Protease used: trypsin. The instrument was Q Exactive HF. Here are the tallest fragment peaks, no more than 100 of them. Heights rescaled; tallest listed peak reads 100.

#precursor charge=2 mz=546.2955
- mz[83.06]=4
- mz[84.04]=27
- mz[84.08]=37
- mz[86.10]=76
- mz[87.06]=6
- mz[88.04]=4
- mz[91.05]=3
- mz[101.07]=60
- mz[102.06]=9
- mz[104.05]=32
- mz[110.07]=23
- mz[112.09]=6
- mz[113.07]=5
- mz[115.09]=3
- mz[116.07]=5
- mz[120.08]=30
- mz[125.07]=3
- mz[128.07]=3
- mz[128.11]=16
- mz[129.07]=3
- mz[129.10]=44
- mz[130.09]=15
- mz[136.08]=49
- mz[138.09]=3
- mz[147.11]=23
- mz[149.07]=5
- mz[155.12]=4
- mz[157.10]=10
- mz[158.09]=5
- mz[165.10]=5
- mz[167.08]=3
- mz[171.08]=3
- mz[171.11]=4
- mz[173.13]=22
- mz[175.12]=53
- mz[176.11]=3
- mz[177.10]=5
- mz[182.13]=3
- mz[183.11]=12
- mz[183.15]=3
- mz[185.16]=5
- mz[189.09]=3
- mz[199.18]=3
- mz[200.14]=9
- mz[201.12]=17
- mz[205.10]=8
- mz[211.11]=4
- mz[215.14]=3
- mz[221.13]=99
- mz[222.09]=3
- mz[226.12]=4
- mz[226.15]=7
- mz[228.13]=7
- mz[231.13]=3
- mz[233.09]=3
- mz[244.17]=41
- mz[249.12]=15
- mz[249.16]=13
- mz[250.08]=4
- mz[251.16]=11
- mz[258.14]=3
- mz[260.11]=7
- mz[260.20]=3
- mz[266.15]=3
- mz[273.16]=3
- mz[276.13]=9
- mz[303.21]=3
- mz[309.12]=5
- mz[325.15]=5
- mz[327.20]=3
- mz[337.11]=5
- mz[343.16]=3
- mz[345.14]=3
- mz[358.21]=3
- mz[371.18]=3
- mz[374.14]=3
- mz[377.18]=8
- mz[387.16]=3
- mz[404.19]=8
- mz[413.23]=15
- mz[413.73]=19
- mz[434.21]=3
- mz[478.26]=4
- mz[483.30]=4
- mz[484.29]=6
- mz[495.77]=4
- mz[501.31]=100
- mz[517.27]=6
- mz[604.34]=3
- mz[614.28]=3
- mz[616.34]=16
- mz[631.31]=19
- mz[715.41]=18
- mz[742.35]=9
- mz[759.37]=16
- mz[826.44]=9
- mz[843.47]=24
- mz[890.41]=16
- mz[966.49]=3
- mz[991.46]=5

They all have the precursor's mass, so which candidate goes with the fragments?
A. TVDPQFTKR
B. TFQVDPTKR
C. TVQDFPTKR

Select B (TFQVDPTKR).

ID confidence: very high
Ions assigned: y4 501.31, a2 221.13, Imm-Q 101.07, y1 175.12, Imm-K-NH3 84.08, Imm-F 120.08, Imm-Q-NH3 84.04, y7 843.47, y7-NH3²⁺ 413.73, y6 715.41, y5 616.34, b2 249.12, y7-H2O²⁺ 413.23, y4²⁺ 251.16, y7-NH3 826.44, b3 377.18, y4-NH3 484.29, Imm-R-NH3 112.09, y1-NH3 158.09, Imm-D 88.04, y4-H2O 483.30, y8²⁺ 495.77, internal-QVD 343.16, y6²⁺ 358.21, internal-PTK 327.20, y2 303.21
Likely also present: VTMQNLNDR (2+, m/z 545.77): b2 201.12, y3 404.19, y4 517.27, y5 631.31, y6 759.37, y7 890.41, y8 991.46